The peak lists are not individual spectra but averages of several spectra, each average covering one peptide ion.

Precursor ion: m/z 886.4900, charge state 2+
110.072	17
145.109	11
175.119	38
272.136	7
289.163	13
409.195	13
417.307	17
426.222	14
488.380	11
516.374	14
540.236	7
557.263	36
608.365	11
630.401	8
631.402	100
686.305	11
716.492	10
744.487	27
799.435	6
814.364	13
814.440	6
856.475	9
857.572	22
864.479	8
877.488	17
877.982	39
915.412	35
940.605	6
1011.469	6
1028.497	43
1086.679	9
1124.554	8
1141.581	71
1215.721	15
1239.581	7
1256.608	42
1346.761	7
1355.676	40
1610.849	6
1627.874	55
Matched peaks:
m/z 175.119: y1
m/z 289.163: y2
m/z 426.222: y3
m/z 557.263: y4
m/z 686.305: y5
m/z 814.364: y6
m/z 915.412: y7
m/z 1028.497: y8
m/z 1141.581: y9
m/z 1256.608: y10
m/z 1355.676: y11
m/z 417.307: b1
m/z 516.374: b2
m/z 631.402: b3
m/z 744.487: b4
m/z 857.572: b5
m/z 1086.679: b7
m/z 1215.721: b8
m/z 608.365: b8++
m/z 1346.761: b9
m/z 799.435: b11++
m/z 272.136: y2-NH3
m/z 409.195: y3-NH3
m/z 540.236: y4-NH3
m/z 1011.469: y8-NH3
m/z 1124.554: y9-NH3
m/z 1239.581: y10-NH3
m/z 940.605: b6-H2O
m/z 488.380: a2
m/z 716.492: a4
m/z 877.488: precursor-H2O++
m/z 877.982: precursor-NH3++
m/z 110.072: Imm-H
m/z 145.109: whole tag
What it could be:
1. (+144.10)-K(+144.10)VDILTQEMHNR (confidence 99%)
Elemental formula: C70[13C]6H130N22[15N]2O22S
Calculated monoisotopic mass: 1770.9654 Da
Bond coverage: 11 of 11

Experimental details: Sample from Plasmodium falciparum. Fragmentation = HCD.